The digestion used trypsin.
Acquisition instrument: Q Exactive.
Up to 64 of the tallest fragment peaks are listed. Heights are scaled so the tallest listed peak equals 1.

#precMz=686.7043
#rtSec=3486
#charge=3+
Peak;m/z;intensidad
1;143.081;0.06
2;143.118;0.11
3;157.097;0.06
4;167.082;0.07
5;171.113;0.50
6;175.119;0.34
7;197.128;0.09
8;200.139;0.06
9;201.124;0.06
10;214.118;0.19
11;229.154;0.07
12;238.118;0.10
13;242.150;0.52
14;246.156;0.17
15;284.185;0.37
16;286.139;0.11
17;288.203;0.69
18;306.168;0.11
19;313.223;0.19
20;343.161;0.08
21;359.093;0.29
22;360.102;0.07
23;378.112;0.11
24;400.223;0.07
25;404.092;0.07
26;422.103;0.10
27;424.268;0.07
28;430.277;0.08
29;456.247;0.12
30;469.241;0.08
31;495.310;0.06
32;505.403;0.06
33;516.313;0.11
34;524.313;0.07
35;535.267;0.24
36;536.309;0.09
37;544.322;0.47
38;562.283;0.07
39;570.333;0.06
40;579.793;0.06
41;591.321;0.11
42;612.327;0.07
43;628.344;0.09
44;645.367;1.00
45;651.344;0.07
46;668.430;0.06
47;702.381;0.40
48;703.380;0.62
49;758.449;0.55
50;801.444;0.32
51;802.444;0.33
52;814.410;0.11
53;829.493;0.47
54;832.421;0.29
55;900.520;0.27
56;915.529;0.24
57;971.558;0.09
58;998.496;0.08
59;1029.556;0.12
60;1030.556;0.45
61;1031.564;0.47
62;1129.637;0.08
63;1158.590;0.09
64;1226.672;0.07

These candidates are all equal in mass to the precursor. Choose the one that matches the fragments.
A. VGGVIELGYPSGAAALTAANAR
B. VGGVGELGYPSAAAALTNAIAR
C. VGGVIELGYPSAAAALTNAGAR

B, that is, VGGVGELGYPSAAAALTNAIAR. b and y ions with a match: 4 for A, 16 for B and 5 for C.

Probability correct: 0.99
Fragment matches: b_2 at 157.097; y_1 at 175.119; b_3 at 214.118; y_2 at 246.156; internal VGE at 286.139; internal GVGE at 343.161; y_4 at 430.277; internal PSAAAA at 469.241; y_5 at 544.322; b_7 at 612.327; y_6-NH3 at 628.344; y_6 at 645.367; b_8-H2O at 651.344; y_7 at 758.449; b_9-H2O at 814.410; y_8 at 829.493; b_9 at 832.421; y_9 at 900.520; y_10 at 971.558; b_11-H2O at 998.496; prec++ at 1029.556; y_12 at 1129.637; b_13 at 1158.590; y_13 at 1226.672